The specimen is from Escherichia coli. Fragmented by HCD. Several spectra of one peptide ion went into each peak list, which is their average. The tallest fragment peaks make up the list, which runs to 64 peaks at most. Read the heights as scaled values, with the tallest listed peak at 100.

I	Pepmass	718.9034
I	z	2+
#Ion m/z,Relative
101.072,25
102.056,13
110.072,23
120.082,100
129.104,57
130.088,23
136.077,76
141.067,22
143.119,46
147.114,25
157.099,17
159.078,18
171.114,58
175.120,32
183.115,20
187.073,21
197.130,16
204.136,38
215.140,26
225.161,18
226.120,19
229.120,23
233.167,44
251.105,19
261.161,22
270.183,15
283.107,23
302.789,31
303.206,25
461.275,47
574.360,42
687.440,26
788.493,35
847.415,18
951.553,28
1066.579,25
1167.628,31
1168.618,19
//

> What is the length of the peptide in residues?
14 residues in total.

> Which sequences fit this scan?
IGVTDYTILGTVKG - 99%

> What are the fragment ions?
y2 +KG	204.136
y3 +V	303.206
y5 +GT	461.275
y6 +L	574.360
y7 +I	687.440
y8 +T	788.493
y9 +Y	951.553
y10 +D	1066.579
y11 +T	1167.628
b2 +IG	171.114
b3 +V	270.183
a2	143.119
internal-GV-CO	129.104
internal-GT-H2O	141.067
internal-GV	157.099
internal-GT	159.078
internal-TI-H2O	197.130
internal-TI	215.140
imm(Y)	136.077
y11 13C	1168.618

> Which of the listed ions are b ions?
b2 and b3.

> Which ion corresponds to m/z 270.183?
m/z 270.183 is identified as b3, representing the first 3 residues (IGV), charge 1+.

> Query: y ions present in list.
y2, y3, y5, y6, y7, y8, y9, y10 and y11.